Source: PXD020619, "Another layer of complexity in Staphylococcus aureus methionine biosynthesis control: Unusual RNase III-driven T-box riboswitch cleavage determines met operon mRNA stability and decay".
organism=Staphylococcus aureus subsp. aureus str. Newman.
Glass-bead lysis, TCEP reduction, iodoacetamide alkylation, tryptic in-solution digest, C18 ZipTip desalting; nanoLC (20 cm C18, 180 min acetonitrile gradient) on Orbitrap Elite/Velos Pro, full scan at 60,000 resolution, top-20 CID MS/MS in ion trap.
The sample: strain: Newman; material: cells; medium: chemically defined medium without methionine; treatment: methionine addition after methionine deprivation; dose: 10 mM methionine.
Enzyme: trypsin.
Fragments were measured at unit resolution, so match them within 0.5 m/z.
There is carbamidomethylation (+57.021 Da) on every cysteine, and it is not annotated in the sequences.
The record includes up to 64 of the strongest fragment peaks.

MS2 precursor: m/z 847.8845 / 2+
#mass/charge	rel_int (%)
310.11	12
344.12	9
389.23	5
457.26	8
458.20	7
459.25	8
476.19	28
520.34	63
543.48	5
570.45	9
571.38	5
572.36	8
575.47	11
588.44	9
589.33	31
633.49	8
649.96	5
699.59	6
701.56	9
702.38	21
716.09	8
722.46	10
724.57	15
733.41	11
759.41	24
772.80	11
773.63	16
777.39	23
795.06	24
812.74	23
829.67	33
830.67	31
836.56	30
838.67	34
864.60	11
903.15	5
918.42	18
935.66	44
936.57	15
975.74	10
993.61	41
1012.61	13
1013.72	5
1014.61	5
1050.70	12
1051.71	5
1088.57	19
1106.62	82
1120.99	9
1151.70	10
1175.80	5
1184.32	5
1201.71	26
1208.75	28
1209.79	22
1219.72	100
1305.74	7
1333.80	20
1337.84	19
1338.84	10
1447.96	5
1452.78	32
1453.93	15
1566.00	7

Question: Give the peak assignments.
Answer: 476.19: y4 | 589.33: y5 | 702.38: y6 | 918.42: y8 | 777.39: b6 | 993.61: b8 | 1106.62: b9 | 1219.72: b10 | 1333.80: b11 | 724.57: b12²⁺ | 344.12: y3-H2O | 459.25: y4-NH3 | 572.36: y5-NH3 | 389.23: b3-H2O | 759.41: b6-H2O | 1088.57: b9-H2O | 1201.71: b10-H2O | 1305.74: a11 | 838.67: prec-H2O²⁺

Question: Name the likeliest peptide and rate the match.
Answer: EYNDRVSEIINNDN
Probability correct: 99%

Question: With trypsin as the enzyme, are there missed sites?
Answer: The count is 1, after R5.

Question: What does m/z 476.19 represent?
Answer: m/z 476.19, ion y4, the last 4 residues (NNDN), charge 1+.

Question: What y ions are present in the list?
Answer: y4, y5, y6 and y8.